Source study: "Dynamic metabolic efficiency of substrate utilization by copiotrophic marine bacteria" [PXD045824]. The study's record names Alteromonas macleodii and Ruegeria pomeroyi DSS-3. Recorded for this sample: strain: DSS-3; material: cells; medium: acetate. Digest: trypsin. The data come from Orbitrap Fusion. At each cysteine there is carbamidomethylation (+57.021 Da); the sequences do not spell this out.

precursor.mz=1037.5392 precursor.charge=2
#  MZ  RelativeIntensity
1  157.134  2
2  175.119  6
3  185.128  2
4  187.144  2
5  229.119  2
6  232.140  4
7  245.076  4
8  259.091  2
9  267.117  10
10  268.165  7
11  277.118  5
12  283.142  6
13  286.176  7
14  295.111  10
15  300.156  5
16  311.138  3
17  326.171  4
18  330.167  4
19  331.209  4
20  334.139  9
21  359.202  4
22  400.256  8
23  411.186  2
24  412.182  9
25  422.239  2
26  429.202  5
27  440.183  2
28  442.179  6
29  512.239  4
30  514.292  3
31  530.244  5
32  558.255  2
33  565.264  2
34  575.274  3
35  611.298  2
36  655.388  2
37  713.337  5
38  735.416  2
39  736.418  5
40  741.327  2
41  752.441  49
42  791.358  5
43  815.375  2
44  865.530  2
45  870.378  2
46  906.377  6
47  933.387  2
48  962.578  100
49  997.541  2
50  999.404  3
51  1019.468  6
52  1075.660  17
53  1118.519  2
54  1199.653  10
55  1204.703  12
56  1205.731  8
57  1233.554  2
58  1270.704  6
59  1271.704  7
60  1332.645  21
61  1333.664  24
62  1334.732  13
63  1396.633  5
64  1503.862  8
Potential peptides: {"MYFEGLEELPLPPGAVVGR": "very strong"}
Mods: none
Elemental formula: C96H148N22O27S
Calculated monoisotopic mass: 2073.0605 Da
Mass error: +1.6 ppm
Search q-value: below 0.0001
Observed mass: 2073.064 Da
Order not fixed by the main ion series: M1-Y2, G5-L6, P13-V16
Identified fragments: 175.119 = y1, 232.140 = y2, 331.209 = y3, 655.388 = y7, 752.441 = y8, 865.530 = y9, 962.578 = y10, 1075.660 = y11, 1204.703 = y12, 1503.862 = y15, 295.111 = b2, 442.179 = b3, 741.327 = b6, 870.378 = b7, 999.404 = b8, 735.416 = y8-NH3, 267.117 = a2, 713.337 = a6, 259.091 = internal EE, 277.118 = internal FE, 283.142 = internal YF-CO, 300.156 = internal EGL, 311.138 = internal YF, 334.139 = internal FEG, 422.239 = internal PPGAV, 440.183 = internal YFE
Looks chimeric with: ATLEMALM(ox)GDGVPANEVYDVLDTDEGVDR, 3+, precursor 1037.80. Ions: 286.176 = b3, 575.274 = y5, 791.358 = y7, 906.377 = y8, 1019.468 = y9, 1233.554 = y11